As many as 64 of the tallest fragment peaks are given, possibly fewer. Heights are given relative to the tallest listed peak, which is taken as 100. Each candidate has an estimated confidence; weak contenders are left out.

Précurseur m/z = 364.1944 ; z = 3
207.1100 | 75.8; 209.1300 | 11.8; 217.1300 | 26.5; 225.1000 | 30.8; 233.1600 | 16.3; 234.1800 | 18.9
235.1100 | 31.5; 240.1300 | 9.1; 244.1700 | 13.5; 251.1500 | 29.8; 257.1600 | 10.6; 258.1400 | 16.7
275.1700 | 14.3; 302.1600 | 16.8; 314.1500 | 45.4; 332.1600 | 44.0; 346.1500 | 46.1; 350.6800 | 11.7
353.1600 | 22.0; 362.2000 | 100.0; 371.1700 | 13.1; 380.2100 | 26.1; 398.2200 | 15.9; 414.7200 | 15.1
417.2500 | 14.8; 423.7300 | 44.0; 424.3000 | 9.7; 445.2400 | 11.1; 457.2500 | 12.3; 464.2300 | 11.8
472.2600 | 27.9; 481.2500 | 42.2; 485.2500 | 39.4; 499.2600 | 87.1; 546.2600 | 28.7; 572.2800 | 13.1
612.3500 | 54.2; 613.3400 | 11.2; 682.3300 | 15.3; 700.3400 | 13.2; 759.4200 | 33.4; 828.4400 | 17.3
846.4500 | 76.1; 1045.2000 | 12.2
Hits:
1. FPSFIHSQK, 99%
PTMs: none
Calculated monoisotopic mass: 1089.5607 Da
Precursor mass error: +0.6 ppm
Share of listed intensity explained: 70%
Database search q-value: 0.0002
Observed mass: 1089.561 Da
Termini: one end was not made by the enzyme
Residues whose order the peaks leave open: Q8-K9
Peak labels:
| m/z | ion |
|---|---|
| 217.1300 | a2 |
| 225.1000 | HS internal |
| 235.1100 | SF internal |
| 251.1500 | IH internal |
| 257.1600 | y2-H2O |
| 258.1400 | y2-NH3 |
| 275.1700 | y2 |
| 314.1500 | b3-H2O |
| 332.1600 | b3 |
| 353.1600 | HSQ internal |
| 362.2000 | y3 |
| 380.2100 | y6^2 |
| 398.2200 | FIH internal |
| 414.7200 | y7-H2O^2 |
| 423.7300 | y7^2 |
| 464.2300 | b8-NH3^2 |
| 472.2600 | y8^2 |
| 481.2500 | y4-H2O |
| 485.2500 | SFIH internal |
| 499.2600 | y4 |
| 612.3500 | y5 |
| 759.4200 | y6 |
| 828.4400 | y7-H2O |
| 846.4500 | y7 |

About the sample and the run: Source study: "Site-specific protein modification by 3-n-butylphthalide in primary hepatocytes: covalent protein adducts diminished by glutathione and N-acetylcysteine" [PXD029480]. The sample comes from Rattus norvegicus. Proteins were digested with trypsin. Acquisition was done on Q Exactive HF-X.